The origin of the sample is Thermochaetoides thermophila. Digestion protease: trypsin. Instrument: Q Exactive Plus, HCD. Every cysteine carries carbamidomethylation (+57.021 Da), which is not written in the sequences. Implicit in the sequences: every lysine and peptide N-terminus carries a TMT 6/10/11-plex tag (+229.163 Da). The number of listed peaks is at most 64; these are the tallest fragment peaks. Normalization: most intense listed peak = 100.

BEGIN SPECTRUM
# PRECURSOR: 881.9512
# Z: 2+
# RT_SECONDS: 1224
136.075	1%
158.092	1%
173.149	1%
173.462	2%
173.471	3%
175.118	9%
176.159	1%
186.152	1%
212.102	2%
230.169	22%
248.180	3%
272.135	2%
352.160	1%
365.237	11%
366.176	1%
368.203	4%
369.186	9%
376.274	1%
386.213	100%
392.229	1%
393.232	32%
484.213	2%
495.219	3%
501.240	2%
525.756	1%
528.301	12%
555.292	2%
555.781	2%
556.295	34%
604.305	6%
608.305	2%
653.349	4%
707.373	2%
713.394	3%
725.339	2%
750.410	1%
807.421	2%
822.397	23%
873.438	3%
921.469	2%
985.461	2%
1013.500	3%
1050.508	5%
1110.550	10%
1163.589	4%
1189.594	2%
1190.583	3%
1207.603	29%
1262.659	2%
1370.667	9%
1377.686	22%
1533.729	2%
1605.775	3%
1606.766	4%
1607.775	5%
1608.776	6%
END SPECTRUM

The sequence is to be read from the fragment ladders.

Charge 2+ and m/z 881.9512 put the neutral mass of the precursor at 1761.888 Da.

y series | from C-terminus | start H2O + H+ (19.018):
y1 175.118: +156.100 = R
y3 386.213: +211.095 = a mass that would fit N + P
y4 501.240: +115.027 = D
y6 713.394: +212.154 = a mass that would fit L/I + V
y ion 1013.500: +300.106 = a mass that would fit H + Y, or N + W
y ion 1110.550: +97.050 = P
y ion 1207.603: +97.053 = P
y ion 1370.667: +163.064 = Y
What remains between the final y ion and the whole peptide (MH+)? 392.23 = Y with the terminal +229.16

The b-ion series, read from the N-terminus, with a start of 1.007 (one proton):
b1 393.232: +392.225 = Y with the terminal +229.16
b2 556.295: +163.063 = Y
b3 653.349: +97.054 = P
b5 807.421: +154.072 = a mass that would fit G + P
b6 921.469: +114.048 = N
b7 1050.508: +129.039 = E
b8 1163.589: +113.081 = L/I
b9 1262.659: +99.070 = V
b10 1377.686: +115.027 = D
Step from the final b ion to the whole peptide (MH+ - H2O): 367.20 = an unresolved gap

From b 807.421, y 1013.500 and the neutral mass: 57.02 = G

So far the sequence reads YYPPGNELVD(211.095 Da)R, with masses in place of the unread parts. Mass does not tell L from I, so L stands for either.

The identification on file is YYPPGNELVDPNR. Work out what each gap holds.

211.095 = PN (calculated 211.096)
The peptide's calculated mass is 1761.889 Da.

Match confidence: confident
Ions assigned:
136.08 → immonium Y
158.09 → y1-NH3
175.12 → y1
212.10 → int. PN
230.17 → whole tag
272.14 → y2-NH3
365.24 → a1
366.18 → int. PPGN
368.20 → y3-H2O
369.19 → y3-NH3
386.21 → y3
393.23 → b1
484.21 → y4-NH3
495.22 → int. PPGNE
501.24 → y4
528.30 → a2
555.78 → y10²⁺
556.30 → b2
604.31 → y11²⁺
608.31 → int. PPGNEL
653.35 → b3
713.39 → y6
807.42 → b5
873.44 → precursor-NH3²⁺
921.47 → b6
1013.50 → y9
1050.51 → b7
1110.55 → y10
1163.59 → b8
1189.59 → y11-H2O
1190.58 → y11-NH3
1207.60 → y11
1262.66 → b9
1370.67 → y12
1377.69 → b10